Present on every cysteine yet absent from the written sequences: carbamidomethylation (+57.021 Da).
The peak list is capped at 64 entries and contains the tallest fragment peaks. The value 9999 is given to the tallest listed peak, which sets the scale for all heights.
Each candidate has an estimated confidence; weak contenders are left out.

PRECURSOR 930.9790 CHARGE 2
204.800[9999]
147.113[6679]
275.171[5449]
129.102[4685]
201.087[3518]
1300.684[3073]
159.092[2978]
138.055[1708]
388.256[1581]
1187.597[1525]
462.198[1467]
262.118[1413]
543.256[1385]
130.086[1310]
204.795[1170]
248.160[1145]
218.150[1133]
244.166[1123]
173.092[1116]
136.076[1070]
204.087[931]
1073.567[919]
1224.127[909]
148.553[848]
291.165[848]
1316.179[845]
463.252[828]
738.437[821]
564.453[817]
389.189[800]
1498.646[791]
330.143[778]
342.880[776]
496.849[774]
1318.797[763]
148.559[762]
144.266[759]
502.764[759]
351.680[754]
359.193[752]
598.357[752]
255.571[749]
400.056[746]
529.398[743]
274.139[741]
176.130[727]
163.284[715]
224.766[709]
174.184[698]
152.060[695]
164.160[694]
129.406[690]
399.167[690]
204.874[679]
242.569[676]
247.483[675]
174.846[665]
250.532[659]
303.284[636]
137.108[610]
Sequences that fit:
* EAFNVIDQDRDGIIGAK, probability 0.99
Modifications: none | Elemental formula: C80H129N23O28 | Intensity explained: 40% | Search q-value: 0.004 | Observed mass: 1859.943 Da | Order taken from the database: E1-A2, F3-N4, D7-I13
What each peak is: {"129.102": "y(1)-H2O", "130.086": "y(1)-NH3", "147.113": "y(1)", "173.092": "a(2)", "201.087": "b(2)", "218.150": "y(2)", "275.171": "y(3)", "330.143": "b(3)-H2O", "388.256": "y(4)", "462.198": "b(4)", "543.256": "b(5)-H2O", "1187.597": "y(11)", "1300.684": "y(12)"}

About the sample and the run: Enzyme: trypsin. Acquisition was done on Q Exactive.